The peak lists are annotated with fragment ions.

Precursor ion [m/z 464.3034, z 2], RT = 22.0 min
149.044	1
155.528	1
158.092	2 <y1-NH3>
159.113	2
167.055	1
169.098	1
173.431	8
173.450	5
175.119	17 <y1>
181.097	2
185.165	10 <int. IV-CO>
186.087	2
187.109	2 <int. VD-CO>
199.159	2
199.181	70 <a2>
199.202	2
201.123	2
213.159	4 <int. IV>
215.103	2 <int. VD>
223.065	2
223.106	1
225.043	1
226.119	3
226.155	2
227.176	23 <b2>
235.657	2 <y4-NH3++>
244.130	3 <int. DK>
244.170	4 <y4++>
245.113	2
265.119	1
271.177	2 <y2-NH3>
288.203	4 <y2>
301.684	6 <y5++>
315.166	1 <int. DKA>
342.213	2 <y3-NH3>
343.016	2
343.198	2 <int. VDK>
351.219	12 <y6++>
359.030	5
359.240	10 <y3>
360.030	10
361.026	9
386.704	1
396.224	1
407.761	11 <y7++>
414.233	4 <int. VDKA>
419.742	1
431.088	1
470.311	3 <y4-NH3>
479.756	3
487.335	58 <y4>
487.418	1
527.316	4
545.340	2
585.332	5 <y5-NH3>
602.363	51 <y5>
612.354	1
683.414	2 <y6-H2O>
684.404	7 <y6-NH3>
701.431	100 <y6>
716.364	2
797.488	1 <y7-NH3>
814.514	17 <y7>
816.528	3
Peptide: IIVDKALR (confident, 99%)
Molecular formula: C42H78N12O11
Monoisotopic mass: 926.5913 Da
Bonds covered: 7 of 7
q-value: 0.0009
Source protein: DNA gyrase subunit B (gyrB, Q18C89)
Species: Clostridioides difficile
Measured neutral mass: 926.592 Da
Order taken from the database: none

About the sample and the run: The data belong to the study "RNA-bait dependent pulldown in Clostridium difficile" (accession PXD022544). The sample under study is from Clostridioides difficile 630. Sample details: strain: 630; material: cell lysate; extract: RNA-bait pull-down eluate (streptavidin beads). The digestion used trypsin. Data were collected with HCD fragmentation on Orbitrap Fusion.